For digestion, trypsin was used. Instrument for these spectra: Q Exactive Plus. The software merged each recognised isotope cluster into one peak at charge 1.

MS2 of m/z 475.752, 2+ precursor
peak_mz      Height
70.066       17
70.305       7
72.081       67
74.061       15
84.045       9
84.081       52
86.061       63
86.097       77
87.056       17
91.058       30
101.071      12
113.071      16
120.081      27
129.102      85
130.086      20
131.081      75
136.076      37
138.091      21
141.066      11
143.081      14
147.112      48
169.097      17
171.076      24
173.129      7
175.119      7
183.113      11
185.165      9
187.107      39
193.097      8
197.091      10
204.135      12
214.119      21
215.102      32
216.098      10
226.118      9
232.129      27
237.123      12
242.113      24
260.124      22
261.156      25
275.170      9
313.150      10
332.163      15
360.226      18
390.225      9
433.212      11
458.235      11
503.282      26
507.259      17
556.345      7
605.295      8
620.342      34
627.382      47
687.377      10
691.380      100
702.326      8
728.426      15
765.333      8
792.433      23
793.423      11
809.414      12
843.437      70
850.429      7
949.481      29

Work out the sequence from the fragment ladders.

The uncharged mass of the precursor at m/z 475.752 (2+) is 949.489 Da.

Beginning at water plus a proton (19.018), read the y ions from the C-terminus:
y1 147.112: +128.094 = K
y2 261.156: +114.044 = N
y3 360.226: +99.070 = V
y4 507.259: +147.033 = M(+15.99)
y5 620.342: +113.083 = L/I
y6 691.380: +71.038 = A
y7 792.433: +101.053 = T
What is left from the last y ion to MH+: 158.06 = T with the terminal +57.02

The matched peptide reads [Carbamidomethyl]-TTALM[Oxidation]VNK and has a calculated mass of 949.490 Da. The steps do not tell L from I, so the letters chosen there are not shown by the ladders.

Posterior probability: 85%
Peak annotations: 72.08 immonium V, 74.06 immonium T, 84.08 immonium K-NH3, 86.10 immonium L/I, 87.06 immonium N, 129.10 y1-H2O, 130.09 y1-NH3, 131.08 a1, 147.11 y1, 232.13 a2, 242.11 b2-H2O, 260.12 b2, 261.16 y2, 313.15 b3-H2O, 332.16 internal ALM[Oxidation], 360.23 y3, 433.21 internal TALM[Oxidation], 507.26 y4, 556.35 y5-CH4SO, 620.34 y5, 627.38 y6-CH4SO, 691.38 y6, 728.43 y7-CH4SO, 792.43 y7